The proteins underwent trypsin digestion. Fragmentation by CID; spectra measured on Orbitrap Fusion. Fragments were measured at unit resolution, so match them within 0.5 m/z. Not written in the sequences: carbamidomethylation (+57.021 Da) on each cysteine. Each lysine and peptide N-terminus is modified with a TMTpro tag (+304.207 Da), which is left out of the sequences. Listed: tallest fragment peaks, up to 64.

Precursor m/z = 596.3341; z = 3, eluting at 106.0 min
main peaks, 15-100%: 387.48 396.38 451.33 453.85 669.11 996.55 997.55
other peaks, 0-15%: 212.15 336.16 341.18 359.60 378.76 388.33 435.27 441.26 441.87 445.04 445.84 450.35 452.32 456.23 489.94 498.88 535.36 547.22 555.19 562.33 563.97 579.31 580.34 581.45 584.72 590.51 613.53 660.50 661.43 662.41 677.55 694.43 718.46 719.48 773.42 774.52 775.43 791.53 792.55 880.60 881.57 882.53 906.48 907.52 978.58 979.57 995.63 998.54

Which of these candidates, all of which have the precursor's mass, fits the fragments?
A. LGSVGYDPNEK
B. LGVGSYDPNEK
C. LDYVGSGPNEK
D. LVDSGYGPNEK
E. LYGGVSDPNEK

A; LGSVGYDPNEK. Series b and y, matched ions: 15 for A, 11 for B, 6 for C, 7 for D and 11 for E.

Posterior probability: 99%
Ion assignments: 396.38 y4++ | 441.26 b6++ | 451.33 y1 | 452.32 y1 isotope | 453.85 y5++ | 489.94 b7-H2O++ | 498.88 b7++ | 535.36 y6++ | 547.22 b8++ | 563.97 y7++ | 580.34 y2 | 581.45 y2 isotope | 661.43 b4 | 662.41 b4 isotope | 669.11 b10++ | 694.43 y3 | 718.46 b5 | 719.48 b5 isotope | 774.52 y4-NH3 | 775.43 y4-NH3 isotope | 791.53 y4 | 792.55 y4 isotope | 881.57 b6 | 882.53 b6 isotope | 906.48 y5 | 907.52 y5 isotope | 996.55 b7 | 997.55 b7 isotope